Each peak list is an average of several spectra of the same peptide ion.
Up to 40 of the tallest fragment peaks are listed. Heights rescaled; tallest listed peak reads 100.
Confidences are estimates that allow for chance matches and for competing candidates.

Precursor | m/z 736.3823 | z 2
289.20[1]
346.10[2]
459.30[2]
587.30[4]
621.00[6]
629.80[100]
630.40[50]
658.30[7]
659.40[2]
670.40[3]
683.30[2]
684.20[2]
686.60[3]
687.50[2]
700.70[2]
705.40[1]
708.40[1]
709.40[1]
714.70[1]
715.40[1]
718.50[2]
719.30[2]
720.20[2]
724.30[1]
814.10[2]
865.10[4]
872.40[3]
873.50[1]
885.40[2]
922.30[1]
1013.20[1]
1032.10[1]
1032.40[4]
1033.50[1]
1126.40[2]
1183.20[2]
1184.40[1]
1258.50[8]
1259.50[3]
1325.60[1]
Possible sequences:
1. VNPEC[Carbamidomethyl]TLAQLGAAK	confident
Chemical formula: C62H106N18O21S | Calculated mass: 1470.7501 Da | Explained intensity: 60% | Taxon: Escherichia coli | Order not fixed by the main ion series: P3-E4, T6-L7, G11-K14
Peak annotations: y4 (346.10) | y5 (459.30) | y6 (587.30) | y7 (658.30) | y9 (872.40) | y10 (1032.40) | y12 (1258.50) | y12++ (629.80) | y13++ (686.60) | b8 (885.40) | b10 (1126.40) | y7 M+1 (659.40) | y9 M+1 (873.50) | y10 M+1 (1033.50) | y12 M+1 (1259.50)

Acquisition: The biological material was derived from Escherichia coli. The peptide ions were fragmented by CID. Expect fragment mass errors of up to 0.5 m/z.